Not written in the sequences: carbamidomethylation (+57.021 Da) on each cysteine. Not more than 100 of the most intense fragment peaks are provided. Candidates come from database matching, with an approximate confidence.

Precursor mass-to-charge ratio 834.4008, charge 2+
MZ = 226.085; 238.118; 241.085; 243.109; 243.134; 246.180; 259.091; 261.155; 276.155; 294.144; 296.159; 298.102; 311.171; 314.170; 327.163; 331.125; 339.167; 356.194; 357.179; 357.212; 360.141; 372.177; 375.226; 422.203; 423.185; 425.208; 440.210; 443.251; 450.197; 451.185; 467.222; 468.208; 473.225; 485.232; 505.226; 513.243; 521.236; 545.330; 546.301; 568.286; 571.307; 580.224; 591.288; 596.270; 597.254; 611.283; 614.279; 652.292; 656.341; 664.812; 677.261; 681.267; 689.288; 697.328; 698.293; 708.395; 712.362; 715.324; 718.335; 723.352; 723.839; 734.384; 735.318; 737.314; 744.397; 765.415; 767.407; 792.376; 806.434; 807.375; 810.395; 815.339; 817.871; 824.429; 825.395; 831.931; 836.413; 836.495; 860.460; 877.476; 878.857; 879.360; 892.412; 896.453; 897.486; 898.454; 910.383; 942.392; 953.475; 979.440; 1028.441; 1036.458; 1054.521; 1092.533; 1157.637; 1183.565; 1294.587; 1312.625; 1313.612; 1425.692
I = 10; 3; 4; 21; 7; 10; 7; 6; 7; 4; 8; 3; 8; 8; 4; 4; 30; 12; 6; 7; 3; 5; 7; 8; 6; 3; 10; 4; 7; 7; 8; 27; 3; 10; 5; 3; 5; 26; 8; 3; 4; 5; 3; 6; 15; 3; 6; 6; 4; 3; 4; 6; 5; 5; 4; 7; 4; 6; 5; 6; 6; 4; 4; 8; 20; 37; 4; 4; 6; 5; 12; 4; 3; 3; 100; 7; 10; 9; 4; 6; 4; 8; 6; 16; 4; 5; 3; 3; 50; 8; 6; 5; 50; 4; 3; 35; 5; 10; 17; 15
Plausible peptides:
1) QNLEETGMGYGLEVK [confident]
Formula: C71H114N18O26S
Monoisotopic mass: 1666.7872 Da
Matched intensity: 60%
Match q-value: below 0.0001
Observed mass: 1666.787 Da
Residues whose order the peaks leave open: Q1-N2, G11-L12, V14-K15
Labelled peaks:
b2-NH3: 226.085
b2: 243.109
LE internal: 243.134
y2: 246.180
EE internal: 259.091
b3-NH3: 339.167
b3: 356.194
NLE internal: 357.179
y3-H2O: 357.212
EET internal: 360.141
LEE internal: 372.177
y3: 375.226
b4-H2O: 467.222
b4-NH3: 468.208
LEET internal: 473.225
b4: 485.232
y5: 545.330
b5-H2O: 596.270
b5-NH3: 597.254
b5: 614.279
b6-NH3: 698.293
y6: 708.395
b6: 715.324
y7: 765.415
precursor-H2O 2+: 825.395
y8: 896.453
b9-H2O: 942.392
y9: 953.475
y10: 1054.521
y11: 1183.565
y12-H2O: 1294.587
y12: 1312.625
y13: 1425.692

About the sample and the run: Source organism: Arabidopsis thaliana. Recorded for this sample: extract: IgG bead affinity purification, in-gel tryptic digest. Proteins were proteolysed with trypsin. The measurements were made on maXis.